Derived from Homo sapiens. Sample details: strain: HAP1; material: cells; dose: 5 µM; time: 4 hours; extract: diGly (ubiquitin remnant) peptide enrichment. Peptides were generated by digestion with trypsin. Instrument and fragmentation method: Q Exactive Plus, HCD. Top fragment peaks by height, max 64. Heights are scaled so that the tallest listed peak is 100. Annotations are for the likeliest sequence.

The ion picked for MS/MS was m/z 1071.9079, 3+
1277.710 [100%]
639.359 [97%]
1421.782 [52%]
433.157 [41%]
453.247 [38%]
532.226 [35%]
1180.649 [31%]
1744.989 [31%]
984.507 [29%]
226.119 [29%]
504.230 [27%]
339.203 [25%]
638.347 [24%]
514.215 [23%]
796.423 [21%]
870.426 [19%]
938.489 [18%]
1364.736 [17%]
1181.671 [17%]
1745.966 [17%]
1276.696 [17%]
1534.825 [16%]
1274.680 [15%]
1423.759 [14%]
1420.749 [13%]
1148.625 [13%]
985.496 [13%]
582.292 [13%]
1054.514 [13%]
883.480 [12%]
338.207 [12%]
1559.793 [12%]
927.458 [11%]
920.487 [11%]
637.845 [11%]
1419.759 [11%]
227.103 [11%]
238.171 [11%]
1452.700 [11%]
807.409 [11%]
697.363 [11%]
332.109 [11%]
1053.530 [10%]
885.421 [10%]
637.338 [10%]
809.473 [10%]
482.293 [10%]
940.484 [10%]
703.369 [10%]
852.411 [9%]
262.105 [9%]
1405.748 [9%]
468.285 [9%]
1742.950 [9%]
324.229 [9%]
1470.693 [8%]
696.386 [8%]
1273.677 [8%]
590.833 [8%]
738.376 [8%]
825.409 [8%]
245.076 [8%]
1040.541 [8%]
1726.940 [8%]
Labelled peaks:
m/z 1277.71: y12
m/z 639.36: y12²⁺
m/z 1421.78: y14
m/z 433.16: b4
m/z 453.25: internal PQIN
m/z 532.23: b5
m/z 1180.65: y11
m/z 1744.99: y17
m/z 226.12: internal PQ
m/z 504.23: a5
m/z 339.20: internal PQI
m/z 514.22: b5-H2O
m/z 870.43: b8
m/z 1364.74: y13
m/z 1534.83: y15
m/z 883.48: y8
m/z 238.17: y2
m/z 1452.70: b14-NH3
m/z 332.11: internal SED
m/z 482.29: y4
m/z 852.41: b8-H2O
m/z 468.29: internal PLIGS
m/z 324.23: internal LPL
m/z 590.83: y11²⁺
m/z 245.08: internal ED
Ranked matches:
1. TSEDVPQINPSTSLPLIGSPPVTSSQVMLSK[Label:2H(4)] (good)
PTMs: a SILAC label on K31 | Formula: C139H229[2H]4N35O49S | Precursor mass error: +7.2 ppm | Share of listed intensity explained: 59% | Bonds covered: 12 of 30 | Protein match: Zinc finger protein 280C (ZNF280C, Q8ND82) | Protein positions: 191-221 | Taxon: Homo sapiens | Measured neutral mass: 3212.702 Da | Order taken from the database: T1-D4, P6-I8, N9-L14, P15-L16, P21-T23, S24-V27, M28-L29, S30-K31